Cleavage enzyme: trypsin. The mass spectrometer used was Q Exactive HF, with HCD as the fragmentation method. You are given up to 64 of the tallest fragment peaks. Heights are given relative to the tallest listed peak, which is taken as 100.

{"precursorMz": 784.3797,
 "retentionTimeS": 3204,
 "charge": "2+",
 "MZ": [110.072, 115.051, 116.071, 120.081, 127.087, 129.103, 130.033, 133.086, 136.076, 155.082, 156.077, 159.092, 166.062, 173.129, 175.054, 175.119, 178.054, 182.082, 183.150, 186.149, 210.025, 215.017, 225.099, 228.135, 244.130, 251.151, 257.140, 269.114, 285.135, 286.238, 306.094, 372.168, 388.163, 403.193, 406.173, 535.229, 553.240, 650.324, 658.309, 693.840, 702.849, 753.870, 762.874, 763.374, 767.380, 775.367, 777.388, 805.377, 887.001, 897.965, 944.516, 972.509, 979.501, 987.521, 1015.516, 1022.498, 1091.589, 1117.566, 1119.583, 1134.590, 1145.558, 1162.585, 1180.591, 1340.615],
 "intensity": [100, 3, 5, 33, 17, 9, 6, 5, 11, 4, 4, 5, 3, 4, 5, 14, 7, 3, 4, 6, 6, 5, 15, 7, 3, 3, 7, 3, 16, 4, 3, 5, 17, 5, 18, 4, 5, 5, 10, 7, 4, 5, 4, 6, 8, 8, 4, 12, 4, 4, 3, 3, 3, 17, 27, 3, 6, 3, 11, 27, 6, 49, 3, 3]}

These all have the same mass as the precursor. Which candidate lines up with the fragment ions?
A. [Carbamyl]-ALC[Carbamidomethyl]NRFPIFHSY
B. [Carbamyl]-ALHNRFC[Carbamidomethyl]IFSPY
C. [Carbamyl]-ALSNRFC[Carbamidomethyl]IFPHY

[Carbamyl]-ALC[Carbamidomethyl]NRFPIFHSY, candidate A. b and y ions with a match: 17 for A, 5 for B and 5 for C.

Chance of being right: 90%
Peak identities: 182.08: y1 | 269.11: y2 | 406.17: y3 | 553.24: y4 | 763.37: y6 | 1180.59: y9 | 1340.62: y10 | 115.05: b1 | 228.14: b2 | 388.16: b3 | 658.31: b5 | 805.38: b6 | 403.19: b6(2+) | 1015.52: b8 | 1162.59: b9 | 650.32: b10(2+) | 693.84: b11(2+) | 535.23: y4-H2O | 1145.56: b9-NH3 | 777.39: a6 | 987.52: a8 | 1134.59: a9 | 775.37: precursor-H2O(2+) | 225.10: int(HS) | 257.14: int(FH-CO) | 285.14: int(FH) | 372.17: int(FHS) | 110.07: imm. H | 120.08: imm. F | 136.08: imm. Y